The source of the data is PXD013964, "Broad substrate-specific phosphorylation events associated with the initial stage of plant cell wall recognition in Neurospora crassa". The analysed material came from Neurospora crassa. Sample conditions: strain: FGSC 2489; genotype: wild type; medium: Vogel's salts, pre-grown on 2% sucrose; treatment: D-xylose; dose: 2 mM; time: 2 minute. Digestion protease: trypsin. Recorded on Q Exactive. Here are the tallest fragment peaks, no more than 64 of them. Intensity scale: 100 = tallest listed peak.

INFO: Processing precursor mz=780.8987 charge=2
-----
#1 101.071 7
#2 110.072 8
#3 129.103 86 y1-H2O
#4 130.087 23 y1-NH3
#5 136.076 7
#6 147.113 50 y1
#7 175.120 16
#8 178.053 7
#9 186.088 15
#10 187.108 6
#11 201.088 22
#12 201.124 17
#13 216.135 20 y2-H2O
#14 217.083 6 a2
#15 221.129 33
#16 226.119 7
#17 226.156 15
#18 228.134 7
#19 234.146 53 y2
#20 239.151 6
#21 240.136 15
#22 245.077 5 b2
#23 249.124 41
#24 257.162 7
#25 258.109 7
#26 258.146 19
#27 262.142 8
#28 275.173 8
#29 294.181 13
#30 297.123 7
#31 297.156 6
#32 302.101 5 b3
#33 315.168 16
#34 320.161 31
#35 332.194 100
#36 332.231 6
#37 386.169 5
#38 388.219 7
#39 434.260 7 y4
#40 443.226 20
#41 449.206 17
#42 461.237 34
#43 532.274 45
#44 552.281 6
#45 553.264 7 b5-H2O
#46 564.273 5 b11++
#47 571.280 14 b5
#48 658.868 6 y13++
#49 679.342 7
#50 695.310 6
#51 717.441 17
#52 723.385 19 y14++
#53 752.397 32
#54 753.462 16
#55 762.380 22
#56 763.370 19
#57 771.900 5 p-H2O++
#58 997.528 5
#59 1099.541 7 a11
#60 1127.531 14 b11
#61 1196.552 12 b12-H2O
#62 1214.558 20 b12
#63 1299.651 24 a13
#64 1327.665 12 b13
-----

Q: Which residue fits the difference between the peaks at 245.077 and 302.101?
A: Gap of 57.024 observed, consistent with residue mass 57.021 for glycine (G).

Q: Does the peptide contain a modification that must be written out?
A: No, nothing to report.

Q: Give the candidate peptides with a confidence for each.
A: DEGIRPGTTAESLSK
Reliability: firm, 99%